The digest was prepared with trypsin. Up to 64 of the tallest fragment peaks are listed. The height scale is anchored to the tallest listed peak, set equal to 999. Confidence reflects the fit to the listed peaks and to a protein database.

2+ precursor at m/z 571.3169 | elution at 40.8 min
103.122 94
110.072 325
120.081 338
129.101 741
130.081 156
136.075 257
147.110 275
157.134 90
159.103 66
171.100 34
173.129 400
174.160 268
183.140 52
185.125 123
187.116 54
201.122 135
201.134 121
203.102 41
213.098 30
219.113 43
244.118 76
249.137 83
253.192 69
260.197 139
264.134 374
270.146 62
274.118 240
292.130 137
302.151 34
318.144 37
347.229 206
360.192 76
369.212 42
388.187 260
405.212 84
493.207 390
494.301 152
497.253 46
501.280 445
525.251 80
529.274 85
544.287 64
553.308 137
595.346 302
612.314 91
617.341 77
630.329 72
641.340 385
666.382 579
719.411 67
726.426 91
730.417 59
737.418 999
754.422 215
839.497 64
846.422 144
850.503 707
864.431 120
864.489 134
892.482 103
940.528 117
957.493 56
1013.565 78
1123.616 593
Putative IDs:
1. QYLAATFSLK: secure, 99%
Formula: C54H84N12O15
Calculated monoisotopic mass: 1140.6179 Da
Error: +1.2 ppm
Share of listed intensity explained: 57%
Cleavages seen: 9 of 9
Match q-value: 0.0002
Neutral mass: 1140.619 Da
Order taken from the database: none
Annotated peaks:
103.122 94 ?
110.072 325 ?
120.081 338 F immonium
129.101 741 y(1)-H2O
130.081 156 ?
136.075 257 Y immonium
147.110 275 y(1)
157.134 90 ?
159.103 66 ?
171.100 34 ?
173.129 400 internal SL-CO
174.160 268 ?
183.140 52 ?
185.125 123 ?
187.116 54 ?
201.122 135 internal SL
201.134 121 ?
203.102 41 ?
213.098 30 ?
219.113 43 ?
244.118 76 ?
249.137 83 ?
253.192 69 ?
260.197 139 y(2)
264.134 374 a(2)
270.146 62 ?
274.118 240 b(2)-H2O
292.130 137 b(2)
302.151 34 ?
318.144 37 ?
347.229 206 y(3)
360.192 76 ?
369.212 42 y(7)++
388.187 260 b(3)-NH3
405.212 84 b(3)
493.207 390 ?
494.301 152 y(4)
497.253 46 ?
501.280 445 ?
525.251 80 ?
529.274 85 b(5)-H2O
544.287 64 ?
553.308 137 ?
595.346 302 y(5)
612.314 91 ?
617.341 77 ?
630.329 72 b(6)-H2O
641.340 385 ?
666.382 579 y(6)
719.411 67 y(7)-H2O
726.426 91 ?
730.417 59 ?
737.418 999 y(7)
754.422 215 ?
839.497 64 ?
846.422 144 ?
850.503 707 y(8)
864.431 120 b(8)-H2O
864.489 134 ?
892.482 103 ?
940.528 117 ?
957.493 56 ?
1013.565 78 y(9)
1123.616 593 ?